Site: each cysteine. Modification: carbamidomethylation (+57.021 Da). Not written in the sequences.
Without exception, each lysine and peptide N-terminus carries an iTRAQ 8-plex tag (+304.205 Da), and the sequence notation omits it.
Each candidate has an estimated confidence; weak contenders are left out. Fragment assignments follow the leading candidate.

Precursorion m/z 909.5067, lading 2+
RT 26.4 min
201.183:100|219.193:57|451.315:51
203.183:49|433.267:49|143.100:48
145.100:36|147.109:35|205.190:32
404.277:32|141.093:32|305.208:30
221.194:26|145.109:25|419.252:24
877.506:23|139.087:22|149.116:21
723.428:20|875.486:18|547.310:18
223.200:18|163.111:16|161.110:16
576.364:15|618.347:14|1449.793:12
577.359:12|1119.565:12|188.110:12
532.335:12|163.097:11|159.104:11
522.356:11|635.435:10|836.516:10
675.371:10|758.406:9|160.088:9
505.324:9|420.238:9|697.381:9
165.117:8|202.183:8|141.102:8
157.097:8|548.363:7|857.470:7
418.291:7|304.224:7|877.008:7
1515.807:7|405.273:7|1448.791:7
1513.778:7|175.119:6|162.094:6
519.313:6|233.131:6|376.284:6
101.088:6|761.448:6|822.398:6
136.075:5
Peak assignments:
- whole tag, 305.208
- b1, 419.252
- y1, 451.315
- y2-NH3, 505.324
- a2, 519.313
- y2, 522.356
- b2, 547.310
- b3, 618.347
- y3, 635.435
- b4, 675.371
- b5-CH4SO, 758.406
- b5, 822.398
- b6-CH4SO, 857.470
- parent-CH4SO++, 877.506
- b8-CH4SO, 1119.565
Suggested sequence: NQAGM(+15.99)VFDLAK
Confidence: 90%
Next best: none close
Modifications: oxidation on M5; Elemental formula: C66[13C]14H132N20[15N]2O23S; Theoretical neutral mass: 1816.9967 Da; Share of listed intensity explained: 21%; Species: Microcystis aeruginosa; Observed mass: 1816.999 Da

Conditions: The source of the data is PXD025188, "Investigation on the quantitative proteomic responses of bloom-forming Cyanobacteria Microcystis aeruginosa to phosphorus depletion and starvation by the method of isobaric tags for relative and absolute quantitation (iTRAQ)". Derived from Microcystis aeruginosa. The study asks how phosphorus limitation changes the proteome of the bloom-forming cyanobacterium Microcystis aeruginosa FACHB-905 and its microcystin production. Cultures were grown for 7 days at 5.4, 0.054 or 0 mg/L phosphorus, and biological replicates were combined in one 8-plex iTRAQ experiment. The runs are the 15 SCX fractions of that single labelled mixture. Conditions of this sample: strain: FACHB-905; material: cells; medium: BG-11 with varied phosphorus; time: 7 days; mixed conditions: phosphorus 5.4 mg/L (2 replicates), 0.054 mg/L (3 replicates), 0 mg/L (3 replicates); fraction: SCX fraction 6. Peptides were produced with trypsin as the protease. Note that the data were acquired on Q Exactive HF with HCD fragmentation.